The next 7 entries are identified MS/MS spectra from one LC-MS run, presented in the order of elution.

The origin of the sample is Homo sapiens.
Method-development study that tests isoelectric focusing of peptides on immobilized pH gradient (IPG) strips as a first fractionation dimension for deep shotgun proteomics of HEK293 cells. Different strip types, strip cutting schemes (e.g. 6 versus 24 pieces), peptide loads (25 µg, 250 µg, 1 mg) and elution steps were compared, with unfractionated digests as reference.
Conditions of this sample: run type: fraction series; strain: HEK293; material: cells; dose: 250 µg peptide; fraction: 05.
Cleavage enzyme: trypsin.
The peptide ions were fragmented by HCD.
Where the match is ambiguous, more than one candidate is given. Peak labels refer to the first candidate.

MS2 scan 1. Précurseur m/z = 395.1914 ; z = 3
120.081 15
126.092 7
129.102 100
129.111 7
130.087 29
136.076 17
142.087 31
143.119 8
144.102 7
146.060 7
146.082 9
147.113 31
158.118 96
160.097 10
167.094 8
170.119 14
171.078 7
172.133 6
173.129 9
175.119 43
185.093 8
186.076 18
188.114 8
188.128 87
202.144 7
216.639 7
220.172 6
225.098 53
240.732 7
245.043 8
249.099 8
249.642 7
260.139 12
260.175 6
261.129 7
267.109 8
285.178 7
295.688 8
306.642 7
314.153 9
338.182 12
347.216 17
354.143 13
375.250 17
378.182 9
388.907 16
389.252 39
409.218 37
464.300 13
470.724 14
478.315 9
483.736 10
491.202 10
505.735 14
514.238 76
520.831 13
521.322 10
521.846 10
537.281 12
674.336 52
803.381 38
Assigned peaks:
y1: 175.12
y2: 338.18
y3: 409.22
y4: 537.28
y5: 674.34
y6: 803.38
y7 2+: 470.72
y7 3+: 314.15
y8 2+: 514.24
a1: 129.10
int SHE: 354.14
int SHEH: 491.20
Imm-Y: 136.08
Putative peptide: (+43.01)-LSHEHQAYR
Confidence: confident
Molecular formula: C50H74N18O16
Calculated mass: 1182.5530 Da
Precursor error: -0.5 ppm
Share of listed intensity explained: 36%

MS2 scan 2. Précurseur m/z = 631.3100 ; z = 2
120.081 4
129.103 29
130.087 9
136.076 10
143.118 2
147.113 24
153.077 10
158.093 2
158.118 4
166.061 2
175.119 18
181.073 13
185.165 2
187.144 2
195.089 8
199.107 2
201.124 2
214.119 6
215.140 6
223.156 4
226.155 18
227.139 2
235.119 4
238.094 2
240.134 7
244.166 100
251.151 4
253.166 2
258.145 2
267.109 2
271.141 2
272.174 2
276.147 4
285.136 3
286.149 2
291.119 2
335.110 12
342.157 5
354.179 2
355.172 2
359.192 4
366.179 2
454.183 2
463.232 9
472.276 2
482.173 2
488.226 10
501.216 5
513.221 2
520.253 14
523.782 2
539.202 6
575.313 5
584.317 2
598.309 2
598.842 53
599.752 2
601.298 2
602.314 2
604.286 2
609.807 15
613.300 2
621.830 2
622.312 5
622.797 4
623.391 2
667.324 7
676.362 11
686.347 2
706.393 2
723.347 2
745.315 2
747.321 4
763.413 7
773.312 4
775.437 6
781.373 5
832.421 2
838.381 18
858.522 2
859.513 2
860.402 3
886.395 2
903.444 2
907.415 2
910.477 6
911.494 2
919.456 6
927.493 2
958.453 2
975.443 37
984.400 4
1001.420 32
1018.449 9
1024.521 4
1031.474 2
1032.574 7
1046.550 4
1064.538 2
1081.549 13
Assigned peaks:
y1: 147.11
y2: 244.17
y3: 359.19
y4: 472.28
y6: 706.39
y7: 763.41
y8: 910.48
y9: 1024.52
y10: 1081.55
b1: 181.07
b2: 238.09
b9: 1018.45
y1-H2O: 129.10
y1-NH3: 130.09
y2-H2O: 226.16
y2-NH3: 227.14
b3-NH3: 335.11
b4-NH3: 482.17
b5-NH3: 539.20
b7-NH3: 773.31
b8-NH3: 886.40
b9-NH3: 1001.42
b9-NH3 2+: 501.22
a1: 153.08
parent-NH3 2+: 622.80
int HLD: 366.18
int PHLD: 463.23
Imm-F: 120.08
Putative peptide: (+43.01)-HGNFGPHLDPK
Confidence: probable
Molecular formula: C56H80N18O16
Calculated mass: 1260.6000 Da
Precursor error: +4.3 ppm
Share of listed intensity explained: 47%

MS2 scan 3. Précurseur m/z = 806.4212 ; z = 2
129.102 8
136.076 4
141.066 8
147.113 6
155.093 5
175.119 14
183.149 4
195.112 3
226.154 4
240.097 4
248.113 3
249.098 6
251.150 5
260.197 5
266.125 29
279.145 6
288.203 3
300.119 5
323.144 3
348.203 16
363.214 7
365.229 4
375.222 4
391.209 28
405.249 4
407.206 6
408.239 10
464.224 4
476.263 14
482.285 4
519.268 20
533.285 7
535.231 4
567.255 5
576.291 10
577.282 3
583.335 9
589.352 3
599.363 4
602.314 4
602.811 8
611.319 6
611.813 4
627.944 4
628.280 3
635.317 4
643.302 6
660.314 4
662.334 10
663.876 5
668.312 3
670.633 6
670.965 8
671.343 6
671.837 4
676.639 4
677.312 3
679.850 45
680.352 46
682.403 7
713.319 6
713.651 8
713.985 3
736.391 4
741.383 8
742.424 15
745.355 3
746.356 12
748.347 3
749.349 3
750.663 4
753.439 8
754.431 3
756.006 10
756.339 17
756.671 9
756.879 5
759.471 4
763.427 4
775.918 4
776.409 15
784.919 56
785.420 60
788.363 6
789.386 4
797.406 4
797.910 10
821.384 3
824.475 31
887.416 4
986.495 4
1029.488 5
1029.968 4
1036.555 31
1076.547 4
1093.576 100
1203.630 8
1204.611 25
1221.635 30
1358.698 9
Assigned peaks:
y1: 175.12
y2: 288.20
y4: 482.29
y5: 583.34
y6: 682.40
y7: 753.44
y8: 824.48
y10: 1036.56
y11: 1093.58
y12: 1221.64
y12 2+: 611.32
y13: 1358.70
y13 2+: 679.85
y14 2+: 736.39
b1: 141.07
b3: 391.21
b4: 519.27
b5: 576.29
b7: 788.36
y3-NH3: 408.24
y11-NH3: 1076.55
y12-H2O: 1203.63
y12-NH3: 1204.61
y12-H2O 2+: 602.31
y12-NH3 2+: 602.81
y13-NH3 2+: 671.34
a2: 226.15
a3: 363.21
parent-H2O 2+: 797.41
parent-NH3 2+: 797.91
int IH: 251.15
int HQ: 266.13
int HQG: 323.14
y13 2+ M+1: 680.35
Putative peptide: (+43.01)-PIHQGPDAAVTGHIR
Confidence: confident
Molecular formula: C69H110N24O21
Calculated mass: 1610.8277 Da
Precursor error: +0.1 ppm
Share of listed intensity explained: 53%

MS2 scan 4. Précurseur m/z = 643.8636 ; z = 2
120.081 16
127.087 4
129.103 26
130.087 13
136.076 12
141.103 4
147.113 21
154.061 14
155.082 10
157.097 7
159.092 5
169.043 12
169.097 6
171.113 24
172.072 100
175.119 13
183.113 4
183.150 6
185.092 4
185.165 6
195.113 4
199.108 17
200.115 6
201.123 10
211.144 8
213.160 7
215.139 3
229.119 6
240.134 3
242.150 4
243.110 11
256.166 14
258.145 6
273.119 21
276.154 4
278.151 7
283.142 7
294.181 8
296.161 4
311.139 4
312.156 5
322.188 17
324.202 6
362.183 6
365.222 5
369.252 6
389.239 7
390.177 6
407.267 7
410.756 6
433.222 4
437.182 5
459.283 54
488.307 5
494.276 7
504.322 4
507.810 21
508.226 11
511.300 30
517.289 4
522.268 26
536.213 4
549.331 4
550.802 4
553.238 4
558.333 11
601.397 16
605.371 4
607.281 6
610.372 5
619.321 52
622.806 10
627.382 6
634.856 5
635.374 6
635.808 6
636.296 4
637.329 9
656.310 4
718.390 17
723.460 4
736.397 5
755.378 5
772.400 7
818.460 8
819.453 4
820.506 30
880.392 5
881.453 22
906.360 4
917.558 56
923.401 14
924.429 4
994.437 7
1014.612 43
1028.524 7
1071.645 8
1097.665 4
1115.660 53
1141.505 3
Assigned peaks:
y1: 175.12
y5: 511.30
y6: 610.37
y7: 723.46
y8: 820.51
y8 2+: 410.76
y9: 917.56
y9 2+: 459.28
y10: 1014.61
y10 2+: 507.81
y11: 1115.66
y11 2+: 558.33
y5-NH3: 494.28
y11-H2O 2+: 549.33
parent-H2O 2+: 634.86
int PAA: 240.13
int TPP-H2O: 278.15
int VPP: 294.18
int TPP: 296.16
int VPPA: 365.22
int PPLV: 407.27
int PPPLV: 504.32
Putative peptide: (+42.01)-ETPPPLVPPAAR
Confidence: probable
Molecular formula: C59H95N15O17
Calculated mass: 1285.7030 Da
Precursor error: +7.5 ppm
Share of listed intensity explained: 32%

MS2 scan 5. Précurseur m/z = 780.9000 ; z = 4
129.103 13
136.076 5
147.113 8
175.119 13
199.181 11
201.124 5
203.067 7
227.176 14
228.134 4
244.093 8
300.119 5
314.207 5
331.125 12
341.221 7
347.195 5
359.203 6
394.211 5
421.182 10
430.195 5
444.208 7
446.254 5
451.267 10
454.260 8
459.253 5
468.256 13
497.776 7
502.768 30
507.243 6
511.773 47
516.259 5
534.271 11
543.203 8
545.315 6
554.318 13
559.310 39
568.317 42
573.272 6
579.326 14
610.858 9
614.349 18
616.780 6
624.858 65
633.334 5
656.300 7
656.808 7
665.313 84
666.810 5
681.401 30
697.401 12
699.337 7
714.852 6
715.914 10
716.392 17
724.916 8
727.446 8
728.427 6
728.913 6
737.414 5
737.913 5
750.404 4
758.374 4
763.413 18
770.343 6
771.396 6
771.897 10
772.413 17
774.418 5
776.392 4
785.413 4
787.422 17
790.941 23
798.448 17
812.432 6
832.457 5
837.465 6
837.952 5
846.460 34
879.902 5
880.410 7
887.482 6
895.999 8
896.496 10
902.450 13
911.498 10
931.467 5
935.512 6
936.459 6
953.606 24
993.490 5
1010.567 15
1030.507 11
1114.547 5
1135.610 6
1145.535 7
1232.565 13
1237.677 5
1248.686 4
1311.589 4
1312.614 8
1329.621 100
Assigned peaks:
y1: 175.12
y3: 451.27
y4: 579.33
y5: 716.39
y6: 787.42
y6 2+: 394.21
y7: 902.45
y8: 1030.51
y9: 1145.54
y9 2+: 573.27
y10: 1232.57
y11: 1329.62
y11 2+: 665.31
y12 2+: 714.85
y15 2+: 879.90
y16 2+: 936.46
b3: 359.20
b6: 697.40
b7: 798.45
b8: 935.51
b8 2+: 468.26
b9 2+: 511.77
b10 2+: 568.32
b11 2+: 624.86
b12 2+: 681.40
b13 2+: 724.92
b15 2+: 846.46
b16 2+: 896.00
y8-NH3 2+: 507.24
y11-NH3 2+: 656.81
b8-H2O 2+: 459.25
b9-H2O 2+: 502.77
b10-H2O 2+: 559.31
b13-H2O 2+: 715.91
b15-NH3 2+: 837.95
b16-NH3 2+: 887.48
parent-NH3 4+: 776.39
int II-CO: 199.18
int SI: 201.12
int SD: 203.07
int II: 227.18
int QV: 228.13
int DQ: 244.09
int PSD: 300.12
int SII: 314.21
int SDQ: 331.13
int SDQV: 430.20
int ISDQ: 444.21
int PSDQD: 543.20
Imm-Y: 136.08
y15 2+ M+1: 880.41
b16 2+ M+1: 896.50
Putative peptide: RTTPLQTHSIIISDQVPSDQDAHQYLR via the M+1 peak
Confidence: probable
Molecular formula: C134H215N41O45
Calculated mass: 3118.5796 Da
Share of listed intensity explained: 68%

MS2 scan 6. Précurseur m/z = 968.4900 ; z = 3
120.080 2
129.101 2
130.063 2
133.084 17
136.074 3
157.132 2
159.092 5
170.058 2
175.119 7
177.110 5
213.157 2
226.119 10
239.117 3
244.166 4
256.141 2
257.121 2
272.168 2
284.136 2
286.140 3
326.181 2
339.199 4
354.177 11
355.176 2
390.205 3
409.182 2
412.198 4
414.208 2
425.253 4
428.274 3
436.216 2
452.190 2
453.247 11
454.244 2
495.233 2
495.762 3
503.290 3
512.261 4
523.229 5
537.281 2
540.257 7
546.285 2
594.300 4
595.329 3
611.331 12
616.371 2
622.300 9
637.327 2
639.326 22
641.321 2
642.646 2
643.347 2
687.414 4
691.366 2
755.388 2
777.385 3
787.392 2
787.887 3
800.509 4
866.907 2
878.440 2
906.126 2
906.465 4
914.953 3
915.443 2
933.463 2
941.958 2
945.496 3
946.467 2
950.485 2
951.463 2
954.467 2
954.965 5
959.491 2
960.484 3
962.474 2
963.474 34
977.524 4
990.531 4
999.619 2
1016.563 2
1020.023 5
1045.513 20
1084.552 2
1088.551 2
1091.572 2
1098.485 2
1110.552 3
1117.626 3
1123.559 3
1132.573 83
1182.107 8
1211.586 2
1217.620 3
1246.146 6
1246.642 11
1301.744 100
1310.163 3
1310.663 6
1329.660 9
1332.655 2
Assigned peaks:
y1: 175.12
y2: 272.17
y3: 428.27
y9: 1088.55
y14 2+: 787.39
y17 2+: 914.95
y18 2+: 963.47
y19 2+: 1020.02
y21 2+: 1132.57
y22 2+: 1182.11
y23 2+: 1217.62
y24 2+: 1246.15
y25 2+: 1310.16
y26 3+: 906.13
b2: 284.14
b3: 412.20
b5: 540.26
b6: 639.33
b9: 977.52
y18-H2O 2+: 954.47
y18-NH3 2+: 954.97
y21-H2O 2+: 1123.56
b4-NH3: 452.19
b5-NH3: 523.23
b6-NH3: 622.30
b9-NH3: 960.48
a2: 256.14
a5: 512.26
a6: 611.33
parent-NH3 3+: 962.47
int PQ: 226.12
int PQGA: 354.18
int PQGAV: 453.25
Imm-W: 159.09
y14 2+ M+1: 787.89
y26 3+ M+1: 906.47
y24 2+ M+1: 1246.64
y25 2+ M+1: 1310.66
Putative peptide: WPQGAVPQLPPSAPATSEMTTTPERPR via the M+1 peak
Confidence: probable
Molecular formula: C127H200N36O40S
Calculated mass: 2901.4443 Da
Share of listed intensity explained: 52%

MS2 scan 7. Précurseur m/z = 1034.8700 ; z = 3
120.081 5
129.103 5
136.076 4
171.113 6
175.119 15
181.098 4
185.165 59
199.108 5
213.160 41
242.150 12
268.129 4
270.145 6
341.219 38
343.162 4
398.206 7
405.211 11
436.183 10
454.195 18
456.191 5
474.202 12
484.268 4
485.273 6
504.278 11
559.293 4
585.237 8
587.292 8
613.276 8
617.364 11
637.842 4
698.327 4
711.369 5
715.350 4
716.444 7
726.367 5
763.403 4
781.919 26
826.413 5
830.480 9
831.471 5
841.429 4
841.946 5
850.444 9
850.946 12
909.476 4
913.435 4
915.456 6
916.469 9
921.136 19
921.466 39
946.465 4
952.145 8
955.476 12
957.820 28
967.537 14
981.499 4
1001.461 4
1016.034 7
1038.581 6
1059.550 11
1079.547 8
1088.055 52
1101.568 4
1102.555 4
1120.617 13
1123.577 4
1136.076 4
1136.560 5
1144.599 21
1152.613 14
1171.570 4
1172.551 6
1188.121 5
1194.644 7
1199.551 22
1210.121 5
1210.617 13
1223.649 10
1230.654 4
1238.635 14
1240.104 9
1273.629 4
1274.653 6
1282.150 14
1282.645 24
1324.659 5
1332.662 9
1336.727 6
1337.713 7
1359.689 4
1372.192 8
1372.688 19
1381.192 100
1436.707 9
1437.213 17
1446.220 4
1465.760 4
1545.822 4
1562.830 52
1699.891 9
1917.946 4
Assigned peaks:
y1: 175.12
y3: 405.21
y4: 504.28
y5: 617.36
y6: 716.44
y7: 830.48
y8: 967.54
y8 2+: 484.27
y9: 1038.58
y10: 1152.61
y11: 1223.65
y12: 1336.73
y13: 1465.76
y14: 1562.83
y14 2+: 781.92
y15: 1699.89
y15 2+: 850.44
y17: 1917.95
y18 2+: 1016.03
y19 2+: 1059.55
y20 2+: 1088.06
y21 2+: 1144.60
y22 2+: 1210.12
y23 2+: 1238.64
y24 2+: 1282.15
y25 2+: 1332.66
y26 2+: 1381.19
y26 3+: 921.14
b2: 213.16
b3: 341.22
b22 2+: 1136.56
y14-NH3: 1545.82
y15-H2O 2+: 841.43
y15-NH3 2+: 841.95
y20-NH3 2+: 1079.55
y21-NH3 2+: 1136.08
y24-NH3 2+: 1273.63
y26-H2O 2+: 1372.19
y26-NH3 2+: 1372.69
y27-NH3 2+: 1436.71
b9-H2O: 909.48
a2: 185.17
int IG: 171.11
int PT-H2O: 181.10
int PT: 199.11
int IQ: 242.15
int PTSG: 343.16
int PTSGM: 474.20
y15 2+ M+1: 850.95
y26 3+ M+1: 921.47
y22 2+ M+1: 1210.62
y24 2+ M+1: 1282.65
y27-NH3 2+ M+1: 1437.21
Putative peptide: VIQPTSGMIGSLSMHPELANAHNVIVTER via the M+1 peak
Confidence: probable
Molecular formula: C133H221N39O42S2
Calculated mass: 3100.5798 Da
Share of listed intensity explained: 72%